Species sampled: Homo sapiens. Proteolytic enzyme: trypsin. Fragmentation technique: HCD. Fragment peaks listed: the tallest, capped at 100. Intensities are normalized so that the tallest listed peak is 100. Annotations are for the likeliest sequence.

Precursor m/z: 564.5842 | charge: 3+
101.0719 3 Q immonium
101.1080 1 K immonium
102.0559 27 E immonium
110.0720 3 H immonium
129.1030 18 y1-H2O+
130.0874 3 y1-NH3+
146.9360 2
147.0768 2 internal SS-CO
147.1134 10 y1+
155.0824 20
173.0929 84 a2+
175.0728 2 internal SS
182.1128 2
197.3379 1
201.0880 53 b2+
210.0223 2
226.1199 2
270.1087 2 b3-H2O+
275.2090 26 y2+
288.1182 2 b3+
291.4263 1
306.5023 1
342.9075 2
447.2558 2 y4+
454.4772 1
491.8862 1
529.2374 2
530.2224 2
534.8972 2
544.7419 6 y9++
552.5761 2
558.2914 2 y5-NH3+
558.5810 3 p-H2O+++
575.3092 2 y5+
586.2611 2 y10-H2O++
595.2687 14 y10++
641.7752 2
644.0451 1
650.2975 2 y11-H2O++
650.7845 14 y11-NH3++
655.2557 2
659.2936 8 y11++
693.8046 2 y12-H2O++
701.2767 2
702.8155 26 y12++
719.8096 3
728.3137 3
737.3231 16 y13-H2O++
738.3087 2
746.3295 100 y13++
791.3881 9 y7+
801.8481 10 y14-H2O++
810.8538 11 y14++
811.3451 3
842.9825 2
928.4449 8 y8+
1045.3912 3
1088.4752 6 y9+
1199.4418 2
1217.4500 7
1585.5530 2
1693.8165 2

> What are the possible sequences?
AESSQTC[Carbamidomethyl]HSEQGDKK (prob. 99%)

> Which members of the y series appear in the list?
y1, y2, y4, y5, y7, y8, y9, y10, y11, y12, y13 and y14.

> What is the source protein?
ATP-dependent DNA helicase Q1 (RECQL, P46063), residues 600 to 614.

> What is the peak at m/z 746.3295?
That peak, m/z 746.3295, is y13++: the last 13 residues (SSQTCHSEQGDKK), charge 2+.

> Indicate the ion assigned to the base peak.
Ion: y13++. m/z: 746.3295. Corresponds to the last 13 residues (SSQTCHSEQGDKK), charge 2+.